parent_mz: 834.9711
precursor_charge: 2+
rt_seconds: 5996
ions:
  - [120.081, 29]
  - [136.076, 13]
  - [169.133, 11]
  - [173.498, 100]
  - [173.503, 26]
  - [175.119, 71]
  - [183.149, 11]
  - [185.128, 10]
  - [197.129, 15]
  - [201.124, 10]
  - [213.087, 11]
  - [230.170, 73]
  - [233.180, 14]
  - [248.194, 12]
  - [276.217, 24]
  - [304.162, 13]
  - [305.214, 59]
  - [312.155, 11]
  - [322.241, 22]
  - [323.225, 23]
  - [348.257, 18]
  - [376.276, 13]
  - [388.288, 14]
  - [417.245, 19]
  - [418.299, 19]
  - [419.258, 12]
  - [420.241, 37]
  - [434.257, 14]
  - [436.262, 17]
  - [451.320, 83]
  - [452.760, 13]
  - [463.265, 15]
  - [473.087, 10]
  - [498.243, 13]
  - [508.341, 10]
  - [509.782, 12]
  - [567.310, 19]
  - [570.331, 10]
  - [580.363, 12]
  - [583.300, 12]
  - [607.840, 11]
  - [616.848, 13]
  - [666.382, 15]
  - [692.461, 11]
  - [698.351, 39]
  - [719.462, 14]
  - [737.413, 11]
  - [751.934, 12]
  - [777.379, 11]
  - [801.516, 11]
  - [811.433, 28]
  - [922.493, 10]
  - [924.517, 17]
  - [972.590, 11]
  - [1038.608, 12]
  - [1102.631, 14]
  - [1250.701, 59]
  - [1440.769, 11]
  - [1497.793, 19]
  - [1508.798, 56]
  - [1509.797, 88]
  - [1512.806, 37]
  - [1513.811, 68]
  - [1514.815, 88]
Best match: [+304.2071]-DFMILLTNLER
Probability correct: 0.99
PTMs: a TMTpro tag on the N-terminus
Theoretical neutral mass: 1667.9241 Da
Error: +2.1 ppm
Annotated peaks:
y1	175.119
y2	304.162
y3	417.245
y9	1102.631
b1	420.241
b2	567.310
b3	698.351
b4	811.433
b5	924.517
imm F	120.081
intact tag	305.214

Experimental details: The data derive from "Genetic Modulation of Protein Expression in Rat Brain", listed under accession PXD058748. Source species: Rattus norvegicus. Cleaved with trypsin. Mass spectrometer: Orbitrap Fusion. Fragmentation method: HCD.